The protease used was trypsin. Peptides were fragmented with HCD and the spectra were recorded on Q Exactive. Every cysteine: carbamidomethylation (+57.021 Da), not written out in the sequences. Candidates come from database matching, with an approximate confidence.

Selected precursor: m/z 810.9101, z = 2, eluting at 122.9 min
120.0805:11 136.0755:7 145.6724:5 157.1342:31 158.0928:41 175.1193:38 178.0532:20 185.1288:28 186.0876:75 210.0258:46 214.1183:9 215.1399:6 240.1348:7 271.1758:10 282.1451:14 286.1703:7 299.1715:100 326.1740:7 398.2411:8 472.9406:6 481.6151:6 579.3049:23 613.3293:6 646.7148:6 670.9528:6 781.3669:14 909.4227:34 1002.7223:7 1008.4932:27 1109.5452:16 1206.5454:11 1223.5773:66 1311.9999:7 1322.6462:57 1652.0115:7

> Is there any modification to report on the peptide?
No modification to report.

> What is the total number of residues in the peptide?
The peptide is 14 residues long.

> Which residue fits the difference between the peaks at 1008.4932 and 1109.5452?
Gap of 101.0520 observed, consistent with residue mass 101.0477 for threonine (T).

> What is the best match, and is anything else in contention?
NAIVNTVQSDAFWR
Match confidence: high, 99%
Competing matches: none found

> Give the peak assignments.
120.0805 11 imm F
136.0755 7 none
145.6724 5 none
157.1342 31 int(AI-CO)
158.0928 41 a2
175.1193 38 y1
178.0532 20 none
185.1288 28 int(AI)
186.0876 75 b2
210.0258 46 none
214.1183 9 int(VN)
215.1399 6 none
240.1348 7 none
271.1758 10 a3
282.1451 14 b3-NH3
286.1703 7 none
299.1715 100 b3
326.1740 7 none
398.2411 8 b4
472.9406 6 none
481.6151 6 none
579.3049 23 y4
613.3293 6 b6
646.7148 6 none
670.9528 6 none
781.3669 14 y6
909.4227 34 y7
1002.7223 7 none
1008.4932 27 y8
1109.5452 16 y9
1206.5454 11 y10-NH3
1223.5773 66 y10
1311.9999 7 none
1322.6462 57 y11
1652.0115 7 none

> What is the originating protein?
G domain-containing protein (LtaPh_3009700, A0A640KLT9, Leishmania tarentolae), residues 801 to 814.

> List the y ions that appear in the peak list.
y1, y4, y6, y7, y8, y9, y10 and y11.

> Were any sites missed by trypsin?
None were missed.